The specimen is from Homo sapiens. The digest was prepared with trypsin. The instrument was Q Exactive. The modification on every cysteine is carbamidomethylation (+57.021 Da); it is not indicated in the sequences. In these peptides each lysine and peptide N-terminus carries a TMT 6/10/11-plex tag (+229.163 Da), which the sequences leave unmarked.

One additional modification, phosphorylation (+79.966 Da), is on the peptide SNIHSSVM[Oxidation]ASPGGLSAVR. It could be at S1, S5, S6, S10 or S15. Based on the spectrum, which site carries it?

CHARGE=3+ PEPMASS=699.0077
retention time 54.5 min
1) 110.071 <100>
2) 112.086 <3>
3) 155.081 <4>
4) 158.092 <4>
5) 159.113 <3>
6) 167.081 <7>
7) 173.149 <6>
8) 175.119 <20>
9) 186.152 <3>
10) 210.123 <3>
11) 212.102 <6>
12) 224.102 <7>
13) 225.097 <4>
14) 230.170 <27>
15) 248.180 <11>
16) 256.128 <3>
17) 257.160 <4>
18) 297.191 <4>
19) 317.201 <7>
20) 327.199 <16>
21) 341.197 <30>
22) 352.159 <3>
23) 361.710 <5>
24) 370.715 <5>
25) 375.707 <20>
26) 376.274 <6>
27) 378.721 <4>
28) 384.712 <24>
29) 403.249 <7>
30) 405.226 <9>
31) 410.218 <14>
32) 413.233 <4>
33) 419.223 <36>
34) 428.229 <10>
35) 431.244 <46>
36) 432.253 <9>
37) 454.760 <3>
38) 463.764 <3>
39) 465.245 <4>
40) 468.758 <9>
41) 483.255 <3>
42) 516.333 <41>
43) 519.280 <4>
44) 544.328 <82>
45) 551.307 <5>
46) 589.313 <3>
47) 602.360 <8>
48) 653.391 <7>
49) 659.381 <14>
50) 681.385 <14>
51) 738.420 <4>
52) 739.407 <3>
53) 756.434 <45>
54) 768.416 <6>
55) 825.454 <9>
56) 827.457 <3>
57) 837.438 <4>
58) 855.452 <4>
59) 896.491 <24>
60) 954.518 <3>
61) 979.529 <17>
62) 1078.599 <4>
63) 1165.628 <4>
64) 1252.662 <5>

Supporting ion data: b6++ at 428.229, b6 at 855.452 and b7 at 954.518. Fit: S10, not S6. For b5++ at 384.712, b6++ at 428.229 and b5 at 768.416, S10 gives a match and placement on S5 gives none. Agreement with y4 at 432.253, y7 at 659.381 and y8 at 756.434 is found for S10 but not for S15. The site is S10, and the peptide is written SNIHSSVM[Oxidation]AS[Phospho]PGGLSAVR.

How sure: probable
Peak identities:
* 110.071 = Imm-H
* 544.328 = b3
* 431.244 = b2
* 756.434 = y8
* 516.333 = a3
* 419.223 = b6-H2O++
* 341.197 = b4++
* 230.170 = intact tag
* 384.712 = b5++
* 896.491 = y10-H3PO4
* 175.119 = y1
* 375.707 = b5-H2O++
* 681.385 = b4
* 659.381 = y7
* 428.229 = b6++
* 468.758 = b7-H2O++
* 825.454 = y9-H3PO4
* 432.253 = y4
* 602.360 = y6
* 653.391 = a4
* 403.249 = a2
* 317.201 = b1
* 768.416 = b5
* 212.102 = internal-PGG
* 837.438 = b6-H2O
* 855.452 = b6
* 225.097 = internal-HS
* 378.721 = y8++
* 158.092 = y1-NH3
* 155.081 = internal-PG
* 257.160 = y2-NH3
* 413.233 = b2-H2O
* 738.420 = y8-H2O
* 739.407 = y8-NH3
* 483.255 = internal-PGGLSA
* 954.518 = b7
* 112.086 = Imm-R-NH3
* 827.457 = a6